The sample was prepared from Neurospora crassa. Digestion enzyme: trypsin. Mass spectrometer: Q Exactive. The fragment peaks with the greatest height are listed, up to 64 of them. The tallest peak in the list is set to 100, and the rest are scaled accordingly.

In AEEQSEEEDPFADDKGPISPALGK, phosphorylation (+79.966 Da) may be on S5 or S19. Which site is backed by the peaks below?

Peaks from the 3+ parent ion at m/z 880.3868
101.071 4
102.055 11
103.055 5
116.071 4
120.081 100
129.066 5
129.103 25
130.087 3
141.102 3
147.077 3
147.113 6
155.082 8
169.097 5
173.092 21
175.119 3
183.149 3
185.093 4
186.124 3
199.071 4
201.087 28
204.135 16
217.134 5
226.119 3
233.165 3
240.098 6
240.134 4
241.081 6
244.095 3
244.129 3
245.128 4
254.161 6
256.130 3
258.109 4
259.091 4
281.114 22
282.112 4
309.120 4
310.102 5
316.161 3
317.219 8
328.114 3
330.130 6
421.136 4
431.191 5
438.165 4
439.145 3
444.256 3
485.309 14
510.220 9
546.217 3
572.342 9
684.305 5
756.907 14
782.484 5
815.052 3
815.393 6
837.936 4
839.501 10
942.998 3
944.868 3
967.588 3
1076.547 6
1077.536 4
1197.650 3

The site is S5, and the peptide is written AEEQS(ph)EEEDPFADDKGPISPALGK. What is seen for y6 at 572.342, y15²⁺ at 756.907 and y9 at 839.501 fits S5 and does not fit S19.

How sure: very strong, 99%
Peak labels: [(101.071, "immonium Q"), (102.055, "immonium E"), (120.081, "immonium F"), (129.103, "y1-H2O"), (130.087, "y1-NH3"), (141.102, "int PA-CO"), (147.113, "y1"), (155.082, "int GP"), (169.097, "int PA"), (173.092, "a2"), (185.093, "int SP"), (186.124, "y2-H2O"), (201.087, "b2"), (204.135, "y2"), (217.134, "int PF-CO"), (240.098, "int EQ-H2O"), (241.081, "int EE-H2O"), (244.129, "int DK"), (245.128, "int PF"), (256.130, "int SPA"), (258.109, "int EQ"), (259.091, "int EE"), (317.219, "y3"), (330.130, "b3"), (431.191, "int DPFA"), (485.309, "y5"), (546.217, "int PFADD"), (572.342, "y6"), (756.907, "y15²⁺"), (782.484, "y8"), (839.501, "y9"), (967.588, "y10"), (1197.650, "y12")]